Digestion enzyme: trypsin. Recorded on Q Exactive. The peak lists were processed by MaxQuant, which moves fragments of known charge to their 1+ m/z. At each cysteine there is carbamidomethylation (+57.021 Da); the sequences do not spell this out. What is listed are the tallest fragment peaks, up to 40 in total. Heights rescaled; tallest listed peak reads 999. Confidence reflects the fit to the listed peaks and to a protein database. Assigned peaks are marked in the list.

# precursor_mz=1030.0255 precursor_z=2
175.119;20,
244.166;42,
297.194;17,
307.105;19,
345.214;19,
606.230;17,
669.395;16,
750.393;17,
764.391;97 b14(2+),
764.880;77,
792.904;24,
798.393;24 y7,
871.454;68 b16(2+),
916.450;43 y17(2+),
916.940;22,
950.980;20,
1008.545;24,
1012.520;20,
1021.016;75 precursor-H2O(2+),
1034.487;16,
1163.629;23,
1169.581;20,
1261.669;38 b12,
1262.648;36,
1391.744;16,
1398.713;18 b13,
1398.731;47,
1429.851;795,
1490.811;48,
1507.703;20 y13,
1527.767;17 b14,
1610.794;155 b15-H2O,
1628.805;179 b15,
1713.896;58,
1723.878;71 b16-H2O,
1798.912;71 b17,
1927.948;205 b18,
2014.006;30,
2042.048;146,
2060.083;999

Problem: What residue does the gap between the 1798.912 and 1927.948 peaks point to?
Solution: The interval measures 129.036 and matches glutamate (E), residue mass 129.043.

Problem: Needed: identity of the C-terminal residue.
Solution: Leucine or isoleucine, symbol L/I.

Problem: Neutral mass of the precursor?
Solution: 2058.036 Da, obtained as 2 × (m/z − 1.00728).

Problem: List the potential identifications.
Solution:
1) KVGPGLGVYQFDHETLGEL 99%

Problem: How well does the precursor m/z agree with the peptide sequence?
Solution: Compared with the calculated m/z (1030.0284), the error amounts to -2.8 ppm.

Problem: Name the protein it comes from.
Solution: Ferritin (NEMVEDRAFT_v1g191126, A7SLM6), residues 153 to 171.

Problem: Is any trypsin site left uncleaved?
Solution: Yes; the enzyme missed 1, after K1.